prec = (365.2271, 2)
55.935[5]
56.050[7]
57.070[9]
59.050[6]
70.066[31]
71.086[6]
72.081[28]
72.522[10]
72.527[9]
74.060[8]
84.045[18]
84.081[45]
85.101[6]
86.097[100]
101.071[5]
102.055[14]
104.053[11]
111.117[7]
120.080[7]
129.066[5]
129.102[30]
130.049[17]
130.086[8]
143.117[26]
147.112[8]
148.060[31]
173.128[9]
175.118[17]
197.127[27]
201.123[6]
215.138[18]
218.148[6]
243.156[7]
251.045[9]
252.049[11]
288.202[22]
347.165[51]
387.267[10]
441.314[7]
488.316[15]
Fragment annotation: 147.112 y_1 +K | 218.148 y_2 +A | 129.102 y_1-H2O | 130.086 y_1-NH3 | 201.123 y_2-NH3 | 143.117 a_2 | 84.081 immonium K-NH3 | 86.097 immonium L/I
Proposed sequence: LGDLLAK 60% or none of these 40%
Neutral mass: 728.440 Da

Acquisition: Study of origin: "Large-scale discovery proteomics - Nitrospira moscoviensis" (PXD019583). The sample was prepared from Nitrospira moscoviensis. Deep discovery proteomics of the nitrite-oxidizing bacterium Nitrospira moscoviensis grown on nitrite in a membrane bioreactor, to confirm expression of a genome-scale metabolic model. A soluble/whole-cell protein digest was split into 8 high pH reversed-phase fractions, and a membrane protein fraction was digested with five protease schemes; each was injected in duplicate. Sample details: run type: fraction series; strain: M-1; genome: NZ_CP011801.1; material: cells; medium: NOB mineral salts medium with nitrite; setting: membrane bioreactor, steady state; extract: soluble protein fraction, high pH reversed-phase fractionated; fraction: high pH fraction 2. Proteins were cut into peptides with trypsin. The experiment used Q Exactive as its mass spectrometer.